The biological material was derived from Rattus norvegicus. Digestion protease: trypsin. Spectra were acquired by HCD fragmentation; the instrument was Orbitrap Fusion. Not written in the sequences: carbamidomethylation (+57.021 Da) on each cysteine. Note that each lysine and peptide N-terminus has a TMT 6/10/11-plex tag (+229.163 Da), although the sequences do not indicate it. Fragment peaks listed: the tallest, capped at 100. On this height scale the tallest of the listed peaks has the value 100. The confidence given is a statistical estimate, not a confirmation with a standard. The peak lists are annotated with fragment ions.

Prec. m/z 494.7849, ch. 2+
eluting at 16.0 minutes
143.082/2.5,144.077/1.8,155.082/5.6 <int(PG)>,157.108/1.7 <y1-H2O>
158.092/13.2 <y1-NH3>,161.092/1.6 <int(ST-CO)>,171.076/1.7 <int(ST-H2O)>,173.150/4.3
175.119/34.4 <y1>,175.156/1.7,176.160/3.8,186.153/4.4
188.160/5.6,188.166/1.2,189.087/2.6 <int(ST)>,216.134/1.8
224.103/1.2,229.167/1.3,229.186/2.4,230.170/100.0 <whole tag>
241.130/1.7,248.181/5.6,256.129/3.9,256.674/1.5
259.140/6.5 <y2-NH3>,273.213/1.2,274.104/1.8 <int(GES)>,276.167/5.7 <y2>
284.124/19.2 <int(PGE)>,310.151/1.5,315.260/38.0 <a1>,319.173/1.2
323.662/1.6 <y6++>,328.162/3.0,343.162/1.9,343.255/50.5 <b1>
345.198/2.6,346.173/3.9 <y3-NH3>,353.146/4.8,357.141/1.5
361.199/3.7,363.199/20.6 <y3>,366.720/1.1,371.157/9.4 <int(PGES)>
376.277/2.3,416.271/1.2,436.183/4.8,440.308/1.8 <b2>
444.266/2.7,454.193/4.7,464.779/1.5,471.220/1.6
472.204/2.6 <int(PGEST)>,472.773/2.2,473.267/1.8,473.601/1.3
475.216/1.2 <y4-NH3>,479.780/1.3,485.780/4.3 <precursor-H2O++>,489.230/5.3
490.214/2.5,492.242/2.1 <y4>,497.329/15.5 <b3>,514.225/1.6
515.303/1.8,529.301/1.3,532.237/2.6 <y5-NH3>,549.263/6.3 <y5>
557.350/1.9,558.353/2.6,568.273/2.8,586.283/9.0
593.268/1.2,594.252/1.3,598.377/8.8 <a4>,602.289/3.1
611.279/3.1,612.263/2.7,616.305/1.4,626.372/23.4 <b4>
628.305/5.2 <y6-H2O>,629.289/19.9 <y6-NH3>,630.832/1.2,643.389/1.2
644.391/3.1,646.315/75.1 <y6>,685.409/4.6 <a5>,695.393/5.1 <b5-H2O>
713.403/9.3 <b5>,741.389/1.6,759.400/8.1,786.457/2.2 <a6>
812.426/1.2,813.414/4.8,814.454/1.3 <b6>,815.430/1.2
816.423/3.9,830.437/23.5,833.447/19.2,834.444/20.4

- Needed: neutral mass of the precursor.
  In daltons, 987.555, from (m/z − 1.00728) × 2.

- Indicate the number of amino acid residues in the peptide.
  It has 7 residues.

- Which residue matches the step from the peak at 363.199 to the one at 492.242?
  A difference of 129.043 is observed; it matches glutamate (E), residue mass 129.043.

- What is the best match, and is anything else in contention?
  LPGESTR, secure

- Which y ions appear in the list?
  y1, y2, y3, y4, y5 and y6.

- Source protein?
  Short chain dehydrogenase/reductase family 39U, member 1 (Sdr39u1, A0A8I6AMY4), residues 178 to 184 (not unique: other genes encoding it, 1).

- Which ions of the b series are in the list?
  b1, b2, b3, b4, b5 and b6.